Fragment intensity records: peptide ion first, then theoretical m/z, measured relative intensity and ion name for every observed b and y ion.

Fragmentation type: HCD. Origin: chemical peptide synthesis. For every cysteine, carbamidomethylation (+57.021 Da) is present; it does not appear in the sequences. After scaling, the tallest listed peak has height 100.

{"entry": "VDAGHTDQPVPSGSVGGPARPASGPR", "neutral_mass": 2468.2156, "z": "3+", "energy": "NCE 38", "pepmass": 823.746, "masses": [175.119, 215.103, 272.172, 286.140, 329.193, 343.161, 416.225, 454.757, 461.207, 480.220, 483.267, 487.262, 511.778, 561.312, 581.268, 584.315, 604.828, 633.339, 676.855, 696.295, 725.381, 774.916, 823.442, 887.471, 921.406, 944.985, 995.509, 1020.474, 1022.549, 1449.756], "heights": [10, 8, 3, 2, 4, 1, 3, 3, 1, 21, 2, 1, 6, 3, 11, 25, 2, 5, 5, 16, 93, 15, 100, 42, 4, 17, 25, 4, 2, 8], "annotation": ["y1", "b2", "y2", "b3", "y3", "b4", "y4", "y9^2", "b9^2", "b5", "y10^2", "y5", "y11^2", "y12^2", "b6", "y6", "y13^2", "y14^2", "y15^2", "b7", "y16^2", "y17^2", "y18^2", "y19^2", "b9", "y20^2", "y21^2", "b10", "y11", "y16"]}

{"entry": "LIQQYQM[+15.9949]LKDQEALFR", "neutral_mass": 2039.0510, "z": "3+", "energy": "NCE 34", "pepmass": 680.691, "masses": [175.119, 227.175, 322.187, 355.234, 435.271, 483.293, 503.769, 506.309, 560.311, 633.829, 635.351, 697.858, 763.410, 767.882, 779.390, 803.401, 843.419, 878.437, 907.449, 963.991, 1006.532, 1119.616, 1266.651, 1394.710, 1557.773], "heights": [40, 38, 24, 13, 20, 3, 16, 45, 12, 25, 30, 7, 61, 2, 29, 30, 11, 100, 10, 5, 57, 38, 13, 3, 5], "annotation": ["y1", "b2", "y2", "b3", "y3", "b4", "y8^2", "y4", "y9^2", "y10^2", "y5", "y11^2", "y6", "b12^2", "y12^2", "b13^2", "y13^2", "y7", "y14^2", "y15^2", "y8", "y9", "y10", "y11", "y12"]}

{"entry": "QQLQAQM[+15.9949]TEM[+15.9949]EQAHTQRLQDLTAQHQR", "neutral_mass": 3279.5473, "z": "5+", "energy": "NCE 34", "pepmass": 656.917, "masses": [175.119, 257.124, 285.159, 303.178, 370.208, 427.236, 440.236, 498.267, 568.295, 569.304, 577.971, 601.650, 639.332, 687.351, 736.363, 740.380, 747.400, 779.377, 797.924, 813.059, 853.464, 866.453, 901.972, 966.001, 1030.523], "heights": [37, 29, 16, 33, 29, 15, 37, 25, 20, 24, 20, 12, 70, 16, 76, 31, 27, 23, 83, 47, 51, 100, 56, 29, 28], "annotation": ["y1", "b2", "y7^3", "y2", "b3", "y7^2", "y3", "b4", "y4", "b5", "y14^3", "y15^3", "y5", "y17^3", "y18^3", "y6", "y12^2", "y19^3", "y13^2", "y20^3", "y7", "y14^2", "y15^2", "y16^2", "y17^2"]}

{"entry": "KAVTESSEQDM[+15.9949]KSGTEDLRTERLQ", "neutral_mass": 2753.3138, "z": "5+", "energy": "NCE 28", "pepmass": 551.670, "masses": [147.076, 299.208, 400.255, 458.272, 515.786, 529.298, 560.618, 598.960, 616.330, 641.646, 659.341, 684.660, 702.857, 703.362, 713.671, 737.346, 742.682, 766.905], "heights": [52, 9, 12, 100, 9, 29, 21, 29, 13, 29, 16, 28, 24, 24, 33, 10, 27, 8], "annotation": ["y1", "b3", "b4", "y7^2", "y8^2", "b5", "y14^3", "y15^3", "b6", "y16^3", "y11^2", "y17^3", "y12^2", "b7", "y18^3", "b20^3", "y19^3", "y13^2"]}

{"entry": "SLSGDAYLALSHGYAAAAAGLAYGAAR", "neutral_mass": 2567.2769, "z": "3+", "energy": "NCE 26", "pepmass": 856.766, "masses": [175.119, 201.123, 246.156, 288.155, 317.193, 374.215, 425.233, 460.204, 460.751, 531.241, 531.788, 537.278, 608.304, 608.315, 636.815, 694.304, 718.346, 721.399, 745.879, 753.865, 778.421, 789.383, 789.395, 807.388, 824.902, 845.937, 849.458, 860.420, 878.425, 881.455, 895.939, 920.495, 924.450, 937.997, 980.992, 991.532, 1016.510, 1019.529, 1055.047, 1062.569, 1112.561, 1126.553, 1133.606, 1141.072, 1184.588, 1215.600, 1272.622, 1353.691, 1435.685, 1506.722, 1577.759, 1577.782, 1648.797], "heights": [3, 22, 3, 5, 5, 18, 1, 4, 1, 4, 1, 33, 41, 41, 1, 4, 4, 16, 6, 16, 81, 33, 33, 2, 28, 8, 43, 23, 4, 17, 9, 32, 15, 19, 4, 20, 4, 21, 16, 12, 8, 1, 10, 21, 100, 1, 1, 5, 6, 6, 7, 7, 2], "annotation": ["y1", "b2", "y2", "b3", "y3", "y4", "y9^2", "b5", "y10^2", "b6", "y12^2", "y5", "b12^2", "y6", "b13^2", "b7", "b14^2", "y7", "y16^2", "b15^2", "y8", "b16^2", "y17^2", "b8", "b17^2", "y18^2", "y9", "b18^2", "b9", "y19^2", "b19^2", "y10", "b20^2", "y20^2", "b21^2", "y11", "b22^2", "y21^2", "y22^2", "y12", "y23^2", "b24^2", "y13", "y24^2", "y25^2", "b12", "b13", "y15", "b14", "b15", "b16", "y17", "b17"]}

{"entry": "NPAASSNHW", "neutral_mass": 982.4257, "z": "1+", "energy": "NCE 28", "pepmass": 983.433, "masses": [212.103, 342.156, 354.177, 456.199, 543.231, 630.263, 642.284, 701.300, 772.337, 779.343, 869.390], "heights": [15, 44, 15, 24, 31, 68, 12, 57, 45, 100, 52], "annotation": ["b2", "y2", "b4", "y3", "y4", "y5", "b7", "y6", "y7", "b8", "y8"]}

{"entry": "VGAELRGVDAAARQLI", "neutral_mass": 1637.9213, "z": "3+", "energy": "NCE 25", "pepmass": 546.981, "masses": [132.102, 157.097, 228.134, 245.186, 300.695, 313.685, 336.214, 342.195, 357.177, 371.732, 373.245, 391.730, 429.246, 449.243, 470.261, 484.762, 520.280, 529.346, 555.799, 585.341, 600.383, 626.362, 633.849, 641.883, 671.420, 683.383, 697.879, 706.404, 741.923, 754.421, 770.434, 782.452, 857.484, 897.479, 968.516, 1013.574, 1039.553], "heights": [4, 11, 3, 1, 1, 1, 1, 1, 1, 1, 1, 2, 1, 6, 1, 3, 2, 2, 1, 3, 9, 1, 2, 12, 7, 1, 10, 14, 38, 17, 100, 2, 5, 2, 1, 1, 1], "annotation": ["y1", "b2", "b3", "y2", "y5^2", "b6^2", "y6^2", "b7^2", "b4", "y7^2", "y3", "b8^2", "y8^2", "b9^2", "b5", "b10^2", "b11^2", "y4", "b12^2", "y11^2", "y5", "b6", "b13^2", "y12^2", "y6", "b7", "b14^2", "y13^2", "y14^2", "b15^2", "y15^2", "b8", "y8", "b9", "b10", "y10", "b11"]}

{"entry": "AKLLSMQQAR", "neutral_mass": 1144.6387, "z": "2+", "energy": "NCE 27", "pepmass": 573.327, "masses": [175.119, 200.139, 246.156, 313.223, 374.215, 417.219, 426.307, 473.761, 486.271, 502.273, 513.340, 537.808, 633.314, 644.380, 720.346, 772.439, 833.430, 900.497, 946.514, 971.534], "heights": [4, 53, 3, 28, 5, 1, 17, 3, 1, 12, 3, 21, 19, 3, 88, 2, 80, 1, 100, 2], "annotation": ["y1", "b2", "y2", "b3", "y3", "y7^2", "b4", "y8^2", "b9^2", "y4", "b5", "y9^2", "y5", "b6", "y6", "b7", "y7", "b8", "y8", "b9"]}

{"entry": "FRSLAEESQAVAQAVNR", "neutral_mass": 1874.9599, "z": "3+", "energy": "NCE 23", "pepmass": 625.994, "masses": [175.119, 289.162, 294.167, 304.177, 329.685, 352.690, 379.219, 388.230, 391.209, 414.738, 417.211, 459.267, 460.727, 478.767, 504.293, 522.283, 524.757, 560.275, 575.330, 586.805, 587.326, 609.809, 645.328, 651.326, 658.363, 686.844, 704.373, 709.357, 744.876, 757.432, 794.410, 828.469, 833.415, 851.431, 920.447, 956.527, 1043.559, 1048.506, 1119.543, 1218.611, 1289.648], "heights": [4, 13, 6, 2, 8, 1, 8, 22, 1, 4, 7, 31, 10, 3, 2, 2, 21, 58, 6, 2, 50, 22, 11, 1, 100, 1, 12, 5, 10, 45, 2, 29, 15, 1, 7, 4, 1, 8, 20, 6, 3], "annotation": ["y1", "y2", "y5^2", "b2", "y6^2", "b6^2", "y7^2", "y3", "b3", "y8^2", "b7^2", "y4", "b8^2", "y9^2", "b4", "y10^2", "b9^2", "b10^2", "b5", "y11^2", "y5", "b11^2", "b12^2", "y12^2", "y6", "y13^2", "b6", "b13^2", "b14^2", "y7", "b15^2", "y8", "b7", "b16^2", "b8", "y9", "y10", "b9", "b10", "b11", "b12"]}